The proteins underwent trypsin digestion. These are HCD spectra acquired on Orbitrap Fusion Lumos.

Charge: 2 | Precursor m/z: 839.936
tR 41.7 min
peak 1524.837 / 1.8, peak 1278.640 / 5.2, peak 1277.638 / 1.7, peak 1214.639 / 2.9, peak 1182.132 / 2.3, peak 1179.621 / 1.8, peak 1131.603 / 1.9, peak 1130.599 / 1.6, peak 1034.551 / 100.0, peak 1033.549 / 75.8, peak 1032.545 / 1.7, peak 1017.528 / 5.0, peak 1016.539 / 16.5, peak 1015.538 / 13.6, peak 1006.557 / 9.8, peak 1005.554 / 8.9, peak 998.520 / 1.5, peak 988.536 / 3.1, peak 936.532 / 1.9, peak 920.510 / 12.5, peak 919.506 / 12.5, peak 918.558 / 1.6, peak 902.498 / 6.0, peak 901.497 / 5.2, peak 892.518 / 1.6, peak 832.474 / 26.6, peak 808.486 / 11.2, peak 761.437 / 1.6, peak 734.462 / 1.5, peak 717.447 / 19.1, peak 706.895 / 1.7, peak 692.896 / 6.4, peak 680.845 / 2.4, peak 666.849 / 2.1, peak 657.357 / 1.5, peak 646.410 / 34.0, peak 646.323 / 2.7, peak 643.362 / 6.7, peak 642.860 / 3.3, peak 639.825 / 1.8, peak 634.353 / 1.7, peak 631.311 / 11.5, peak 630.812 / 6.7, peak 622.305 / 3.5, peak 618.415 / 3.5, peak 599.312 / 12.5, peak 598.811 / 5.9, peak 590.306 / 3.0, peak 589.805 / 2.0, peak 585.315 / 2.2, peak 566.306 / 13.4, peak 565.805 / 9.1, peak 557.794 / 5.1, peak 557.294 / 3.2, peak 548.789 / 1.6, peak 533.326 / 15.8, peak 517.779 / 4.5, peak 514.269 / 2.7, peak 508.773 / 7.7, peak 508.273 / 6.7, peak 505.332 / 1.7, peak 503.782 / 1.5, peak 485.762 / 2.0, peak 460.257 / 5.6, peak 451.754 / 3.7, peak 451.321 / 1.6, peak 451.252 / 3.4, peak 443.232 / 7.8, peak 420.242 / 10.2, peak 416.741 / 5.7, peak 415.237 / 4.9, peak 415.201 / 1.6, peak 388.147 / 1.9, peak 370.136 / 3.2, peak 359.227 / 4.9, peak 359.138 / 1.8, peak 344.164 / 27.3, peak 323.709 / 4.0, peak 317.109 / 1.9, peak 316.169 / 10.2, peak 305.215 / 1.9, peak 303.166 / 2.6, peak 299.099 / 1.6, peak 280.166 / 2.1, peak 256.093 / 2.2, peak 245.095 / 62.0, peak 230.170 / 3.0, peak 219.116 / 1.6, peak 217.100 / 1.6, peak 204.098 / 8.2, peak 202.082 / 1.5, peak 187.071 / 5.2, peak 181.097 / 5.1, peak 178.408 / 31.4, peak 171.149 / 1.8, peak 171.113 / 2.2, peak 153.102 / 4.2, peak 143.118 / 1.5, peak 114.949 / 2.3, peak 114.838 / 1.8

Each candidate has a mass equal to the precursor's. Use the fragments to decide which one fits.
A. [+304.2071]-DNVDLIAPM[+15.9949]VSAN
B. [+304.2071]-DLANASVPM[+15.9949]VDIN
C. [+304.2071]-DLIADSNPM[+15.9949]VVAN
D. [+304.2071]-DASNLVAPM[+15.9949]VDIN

C: [+304.2071]-DLIADSNPM[+15.9949]VVAN. Ion matches (b and y): 2 for A, 2 for B, 12 for C and 1 for D.

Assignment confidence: confident
Ion assignments: 187.071 [y2-NH3], 204.098 [y2], 299.099 [internal-DSN-H2O], 303.166 [y3], 305.215 [cleaved tag], 317.109 [internal-DSN], 344.164 [internal-PM[+15.9949]V], 359.138 [internal-NPM[+15.9949]], 388.147 [internal-ADSN], 420.242 [b1], 443.232 [internal-PM[+15.9949]VV], 505.332 [a2], 514.269 [internal-PM[+15.9949]VVA], 533.326 [b2], 618.415 [a3], 646.323 [y6], 646.410 [b3], 717.447 [b4], 832.474 [b5], 901.497 [b6-H2O], 902.498 [b6-H2O isotope], 919.506 [b6], 920.510 [b6 isotope], 1005.554 [a7], 1006.557 [a7 isotope], 1015.538 [b7-H2O], 1016.539 [b7-H2O isotope], 1033.549 [b7], 1130.599 [b8], 1131.603 [b8 isotope], 1277.638 [b9]